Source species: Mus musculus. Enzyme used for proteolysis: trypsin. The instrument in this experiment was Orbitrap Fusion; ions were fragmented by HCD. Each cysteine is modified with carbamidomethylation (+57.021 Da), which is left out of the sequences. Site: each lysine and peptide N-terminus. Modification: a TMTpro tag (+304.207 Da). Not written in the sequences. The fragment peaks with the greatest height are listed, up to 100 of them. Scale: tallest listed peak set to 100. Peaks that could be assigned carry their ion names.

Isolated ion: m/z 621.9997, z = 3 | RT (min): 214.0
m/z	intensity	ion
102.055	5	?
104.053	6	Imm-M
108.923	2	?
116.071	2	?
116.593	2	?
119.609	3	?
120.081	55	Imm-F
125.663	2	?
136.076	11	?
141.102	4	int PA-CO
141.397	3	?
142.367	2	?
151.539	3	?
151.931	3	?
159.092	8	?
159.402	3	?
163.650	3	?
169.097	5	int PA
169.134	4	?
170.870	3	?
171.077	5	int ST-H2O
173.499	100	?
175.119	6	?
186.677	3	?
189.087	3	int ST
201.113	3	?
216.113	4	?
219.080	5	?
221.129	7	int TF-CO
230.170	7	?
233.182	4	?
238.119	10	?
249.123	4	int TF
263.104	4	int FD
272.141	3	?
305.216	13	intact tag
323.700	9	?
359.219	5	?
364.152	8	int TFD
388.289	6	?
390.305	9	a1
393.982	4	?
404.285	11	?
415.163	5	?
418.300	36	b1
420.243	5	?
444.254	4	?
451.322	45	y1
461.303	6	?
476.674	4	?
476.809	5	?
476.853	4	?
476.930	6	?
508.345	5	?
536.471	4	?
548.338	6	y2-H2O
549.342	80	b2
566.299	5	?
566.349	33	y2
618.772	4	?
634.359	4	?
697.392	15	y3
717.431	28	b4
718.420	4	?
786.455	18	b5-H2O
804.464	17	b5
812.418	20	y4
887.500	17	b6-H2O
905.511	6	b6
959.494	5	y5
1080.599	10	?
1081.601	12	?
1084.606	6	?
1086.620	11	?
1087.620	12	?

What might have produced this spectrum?
IMPASTFDMDK
Probability correct: 0.99
Other possibilities: nothing close

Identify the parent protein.
Carnosine N-methyltransferase (Carnmt1, Q80UY1), residues 138 to 148.

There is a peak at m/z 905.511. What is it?
The ion b6 accounts for m/z 905.511: the first 6 residues (IMPAST), charge 1+.

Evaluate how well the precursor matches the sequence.
The calculated m/z is 621.9995, so the error is +0.3 ppm.